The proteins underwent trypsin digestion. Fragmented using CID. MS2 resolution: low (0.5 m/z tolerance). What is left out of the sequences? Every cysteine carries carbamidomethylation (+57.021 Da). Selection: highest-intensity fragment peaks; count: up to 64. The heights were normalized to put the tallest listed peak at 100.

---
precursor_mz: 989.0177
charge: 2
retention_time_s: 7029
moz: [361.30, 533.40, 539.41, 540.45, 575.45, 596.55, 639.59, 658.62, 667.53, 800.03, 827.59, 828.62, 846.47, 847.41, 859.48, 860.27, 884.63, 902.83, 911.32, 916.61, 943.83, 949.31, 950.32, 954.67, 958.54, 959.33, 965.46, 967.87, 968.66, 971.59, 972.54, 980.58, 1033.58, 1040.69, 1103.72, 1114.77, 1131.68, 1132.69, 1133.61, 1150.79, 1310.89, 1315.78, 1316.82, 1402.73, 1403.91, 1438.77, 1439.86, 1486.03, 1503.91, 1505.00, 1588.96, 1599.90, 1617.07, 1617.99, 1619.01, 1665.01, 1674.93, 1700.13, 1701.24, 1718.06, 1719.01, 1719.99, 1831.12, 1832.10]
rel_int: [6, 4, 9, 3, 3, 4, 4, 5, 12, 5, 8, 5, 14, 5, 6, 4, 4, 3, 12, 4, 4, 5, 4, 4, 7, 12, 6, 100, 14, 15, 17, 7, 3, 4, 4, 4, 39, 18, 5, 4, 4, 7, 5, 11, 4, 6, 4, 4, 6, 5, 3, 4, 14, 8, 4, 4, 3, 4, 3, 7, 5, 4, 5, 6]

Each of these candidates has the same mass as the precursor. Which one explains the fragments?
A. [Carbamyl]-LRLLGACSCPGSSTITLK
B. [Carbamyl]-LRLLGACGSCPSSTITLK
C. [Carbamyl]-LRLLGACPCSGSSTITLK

Answer: B
Matches among the b and y ions: 19 for A, 23 for B and 19 for C.

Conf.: 85%
Annotation:
mz,ion
361.30,y3
575.45,y5
846.47,y8
1150.79,y11
1438.77,y14
1665.01,y16
911.32,y17++
539.41,b4
596.55,b5
667.53,b6
827.59,b7
884.63,b8
971.59,b9
1131.68,b10
1315.78,b12
1402.73,b13
1503.91,b14
1617.07,b15
1718.06,b16
1831.12,b17
954.67,b9-NH3
1599.90,b15-NH3
639.59,a6
1103.72,a10
1588.96,a15
540.45,b4 iso1
847.41,y8 iso1
1316.82,b12 iso1
1403.91,b13 iso1
1439.86,y14 iso1
1505.00,b14 iso1
1617.99,b15 iso1
1719.01,b16 iso1
1832.10,b17 iso1